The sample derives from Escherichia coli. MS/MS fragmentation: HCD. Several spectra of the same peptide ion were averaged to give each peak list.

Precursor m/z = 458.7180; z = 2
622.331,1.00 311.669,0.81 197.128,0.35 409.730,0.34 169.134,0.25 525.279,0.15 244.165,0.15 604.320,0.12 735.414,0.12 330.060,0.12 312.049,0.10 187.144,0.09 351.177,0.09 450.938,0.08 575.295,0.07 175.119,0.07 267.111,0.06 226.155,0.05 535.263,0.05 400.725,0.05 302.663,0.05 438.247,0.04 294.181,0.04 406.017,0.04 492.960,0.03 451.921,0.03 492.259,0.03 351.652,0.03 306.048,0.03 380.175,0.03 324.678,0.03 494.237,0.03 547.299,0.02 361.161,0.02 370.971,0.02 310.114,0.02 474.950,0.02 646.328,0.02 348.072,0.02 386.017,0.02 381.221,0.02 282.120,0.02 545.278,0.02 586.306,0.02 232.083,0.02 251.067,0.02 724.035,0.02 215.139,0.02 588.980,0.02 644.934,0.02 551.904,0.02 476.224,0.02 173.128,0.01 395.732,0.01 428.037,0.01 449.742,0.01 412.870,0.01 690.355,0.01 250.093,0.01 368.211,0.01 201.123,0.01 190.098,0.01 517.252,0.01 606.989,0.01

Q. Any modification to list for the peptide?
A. Yes, the peptide is modified: phosphorylation on T1.

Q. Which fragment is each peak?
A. 622.331 y6, 311.669 y6(2+), 197.128 b2-H3PO4, 409.730 p-H3PO4(2+), 525.279 y5, 244.165 y2, 604.320 y6-H2O, 735.414 y7, 575.295 b6-H3PO4, 267.111 a2, 226.155 y2-H2O, 302.663 y6-H2O(2+), 438.247 y4, 294.181 b3-H3PO4, 381.221 y3, 282.120 internal SGH, 476.224 internal PSGHP, 368.211 y7(2+)

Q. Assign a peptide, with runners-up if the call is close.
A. {"T[+79.9663]LPSGHPK": "99%"}

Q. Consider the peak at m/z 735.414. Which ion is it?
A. Peak at m/z 735.414, assigned y7: the last 7 residues (LPSGHPK), charge 1+.